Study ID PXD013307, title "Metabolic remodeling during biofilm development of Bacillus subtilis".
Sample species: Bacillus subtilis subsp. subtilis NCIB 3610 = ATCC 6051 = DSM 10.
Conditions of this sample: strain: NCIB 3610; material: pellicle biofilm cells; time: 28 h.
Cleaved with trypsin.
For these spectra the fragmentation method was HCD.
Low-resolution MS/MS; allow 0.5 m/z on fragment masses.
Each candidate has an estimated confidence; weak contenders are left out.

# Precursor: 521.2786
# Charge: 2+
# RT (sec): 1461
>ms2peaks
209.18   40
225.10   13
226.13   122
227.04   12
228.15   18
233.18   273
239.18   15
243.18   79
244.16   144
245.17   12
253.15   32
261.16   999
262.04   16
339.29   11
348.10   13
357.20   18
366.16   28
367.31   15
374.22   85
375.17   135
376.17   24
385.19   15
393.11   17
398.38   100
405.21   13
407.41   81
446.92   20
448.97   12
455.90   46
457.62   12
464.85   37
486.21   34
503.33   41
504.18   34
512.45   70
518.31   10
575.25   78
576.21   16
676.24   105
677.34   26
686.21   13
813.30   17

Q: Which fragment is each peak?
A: {"y5+": 575.25, "y6+ +T": 676.24, "y7++ +H": 407.41, "y8++ +D": 464.85, "b3+ +IDH": 366.16, "y7-H2O++": 398.38, "precursor-H2O++": 512.45, "y5+ isotope": 576.21, "y6+ isotope": 677.34}

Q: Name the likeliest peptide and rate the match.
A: IDHTGIMVR [high, 99%]

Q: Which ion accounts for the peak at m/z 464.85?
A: That peak, m/z 464.85, is y8++: the last 8 residues (DHTGIMVR), charge 2+.

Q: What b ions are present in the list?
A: b3.